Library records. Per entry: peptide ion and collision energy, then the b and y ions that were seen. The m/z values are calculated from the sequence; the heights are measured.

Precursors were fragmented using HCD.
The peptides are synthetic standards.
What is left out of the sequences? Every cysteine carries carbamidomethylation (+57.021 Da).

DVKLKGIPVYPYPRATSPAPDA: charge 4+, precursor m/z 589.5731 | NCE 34
205.082 8 y2
215.103 7 b2
302.135 100 y3
343.198 2 b3
373.172 1 y4
377.745 1 b7++
426.271 2 b8++
456.282 6 b4
470.225 1 y5
475.805 5 b9++
557.337 7 b10++
600.345 1 b16+++
605.863 1 b11++
629.356 7 b17+++
641.398 1 b6
685.386 1 b19+++
687.395 1 b12++
754.482 7 b7
900.014 1 b16++
943.530 16 b17++
950.603 4 b9
982.495 1 y10
1027.575 1 b19++
1113.667 3 b10

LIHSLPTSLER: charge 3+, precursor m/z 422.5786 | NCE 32
175.119 33 y1
209.126 4 y3++
227.175 4 b2
252.642 2 y4++
282.679 1 b5++
304.162 37 y2
331.205 3 b6++
351.693 13 y6++
364.234 20 b3
417.246 38 y3
451.266 28 b4
504.278 100 y4
564.350 20 b5
605.325 48 y5
702.378 14 y6
815.462 1 y7
902.494 2 y8

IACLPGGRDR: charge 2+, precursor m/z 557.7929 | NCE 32
175.119 100 y1
185.128 24 b2
329.175 41 y6++
345.159 86 b3
385.717 10 y7++
458.243 7 b4
465.732 48 y8++
501.251 41 y9++
560.290 5 y5
657.343 88 y6
770.427 10 y7
825.440 12 b8
930.457 8 y8
940.467 47 b9

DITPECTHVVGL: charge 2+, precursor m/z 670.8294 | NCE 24
132.102 3 y1
189.123 10 y2
229.118 42 b2
288.192 6 y3
330.166 46 b3
387.260 1 y4
457.724 1 y8++
506.250 100 y9++
524.319 2 y5
527.237 2 b9++
556.774 67 y10++
576.771 3 b10++
605.282 2 b11++
625.367 2 y6
716.292 1 b6
785.397 4 y7
914.440 3 y8
954.399 1 b8
1011.493 71 y9
1053.467 3 b9
1112.541 15 y10
1152.535 6 b10
1209.557 1 b11

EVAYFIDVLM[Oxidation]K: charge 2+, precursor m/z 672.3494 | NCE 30
147.113 32 y1
229.118 72 b2
294.148 38 y2
300.155 53 b3
407.232 35 y3
441.244 7 y7++
463.219 9 b4
506.301 33 y4
610.287 8 b5
621.328 65 y5
723.371 10 b6
734.412 79 y6
881.480 100 y7
1044.543 55 y8
1115.581 59 y9

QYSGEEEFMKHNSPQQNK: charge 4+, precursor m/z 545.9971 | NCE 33
147.113 14 y1
261.156 21 y2
292.129 6 b2
307.666 31 y5++
351.182 2 y6++
389.214 17 y3
436.183 2 b4
453.559 6 y11+++
476.733 23 y8++
517.273 9 y4
539.588 3 y13+++
540.781 24 y9++
565.225 3 b5
601.609 14 y15+++
606.301 27 y10++
614.326 100 y5
630.620 23 y16+++
679.835 60 y11++
701.358 24 y6
744.357 37 y12++
784.328 3 b13++
808.878 35 y13++
815.401 29 y7
873.399 9 y14++
901.910 9 y15++
945.426 3 y16++
952.460 25 y8
1080.554 7 y9

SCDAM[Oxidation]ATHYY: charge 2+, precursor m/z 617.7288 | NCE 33
182.081 14 y1
248.070 100 b2
345.145 36 y2
363.097 70 b3
434.134 22 b4
445.660 4 b8++
482.203 92 y3
574.213 11 y9++
581.169 6 b5
583.251 34 y4
652.207 2 b6
654.288 46 y5
753.254 2 b7
801.324 39 y6
872.361 47 y7
890.313 6 b8
987.388 92 y8
1147.418 3 y9

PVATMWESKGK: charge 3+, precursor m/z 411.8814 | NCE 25
147.113 26 y1
197.128 33 b2
204.134 20 y2
210.134 17 y4++
268.166 24 b3
274.656 3 y5++
332.229 9 y3
367.695 21 y6++
369.213 53 b4
419.261 86 y4
433.215 21 y7++
483.739 20 y8++
500.254 45 b5
519.258 91 y9++
548.304 100 y5
568.792 29 y10++
686.333 13 b6
734.383 71 y6
815.376 3 b7
865.424 18 y7
966.471 7 y8
1037.508 2 y9

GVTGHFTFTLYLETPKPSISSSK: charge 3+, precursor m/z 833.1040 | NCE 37
147.113 25 y1
157.097 11 b2
234.145 20 y2
258.145 7 b3
408.209 18 y4
452.225 19 b5
599.294 15 b6
608.325 12 y6
700.341 11 b7
705.378 100 y7
847.410 17 b8
930.525 57 y9
948.457 19 b9
1023.543 7 y18++
1061.542 33 b10
1160.616 17 y11
1224.605 26 b11
1273.700 14 y12
1337.689 8 b12
1436.763 12 y13

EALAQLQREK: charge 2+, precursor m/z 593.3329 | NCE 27
147.113 13 y1
201.087 56 b2
276.155 7 y2
314.171 41 b3
385.208 16 b4
401.233 10 y6++
432.257 23 y3
436.751 44 y7++
455.759 1 b8++
493.293 100 y8++
513.267 11 b5
520.280 5 b9++
528.812 42 y9++
560.315 43 y4
626.351 8 b6
673.399 56 y5
754.409 2 b7
801.458 74 y6
872.495 74 y7
910.510 9 b8
985.579 19 y8
1039.553 18 b9